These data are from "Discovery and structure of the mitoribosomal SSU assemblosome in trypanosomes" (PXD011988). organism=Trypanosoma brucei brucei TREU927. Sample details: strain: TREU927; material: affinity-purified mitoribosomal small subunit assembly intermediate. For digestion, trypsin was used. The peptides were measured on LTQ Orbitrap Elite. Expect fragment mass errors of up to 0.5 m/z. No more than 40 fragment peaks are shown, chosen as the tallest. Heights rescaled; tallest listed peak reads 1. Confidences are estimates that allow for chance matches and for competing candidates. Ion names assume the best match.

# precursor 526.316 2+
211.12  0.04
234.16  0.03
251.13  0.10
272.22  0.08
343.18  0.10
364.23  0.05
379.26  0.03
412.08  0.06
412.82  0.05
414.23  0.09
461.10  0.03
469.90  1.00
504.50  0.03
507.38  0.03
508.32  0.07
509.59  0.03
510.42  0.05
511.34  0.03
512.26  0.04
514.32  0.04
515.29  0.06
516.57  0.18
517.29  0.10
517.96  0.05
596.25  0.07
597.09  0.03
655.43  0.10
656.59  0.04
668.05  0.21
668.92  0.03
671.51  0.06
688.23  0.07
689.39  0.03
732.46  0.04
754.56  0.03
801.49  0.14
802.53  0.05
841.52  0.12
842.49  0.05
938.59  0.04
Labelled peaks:
m/z 211.12: b(2)
m/z 272.22: y(2)
m/z 343.18: y(3)
m/z 379.26: b(4)-H2O
m/z 414.23: y(4)
m/z 469.90: y(9)++
m/z 507.38: b(5)-H2O
m/z 508.32: b(5)-NH3
m/z 510.42: y(5)-NH3
m/z 517.29: p-H2O++
m/z 655.43: y(6)
m/z 656.59: y(6) M+1
m/z 754.56: y(7)
m/z 841.52: y(8)
m/z 842.49: y(8) M+1
m/z 938.59: y(9)
Top candidate: IPSVQLAAPR, probability 0.99
Modifications: none | Formula: C47H82N14O13 | Calculated monoisotopic mass: 1050.6186 Da | Bond coverage: 7 of 9 | Source protein: REH2-associated factor 1 (H2F1, Q585P3) | Protein positions: 29-38 | Species: Trypanosoma brucei | Order not fixed by the main ion series: Q5-L6, P9-R10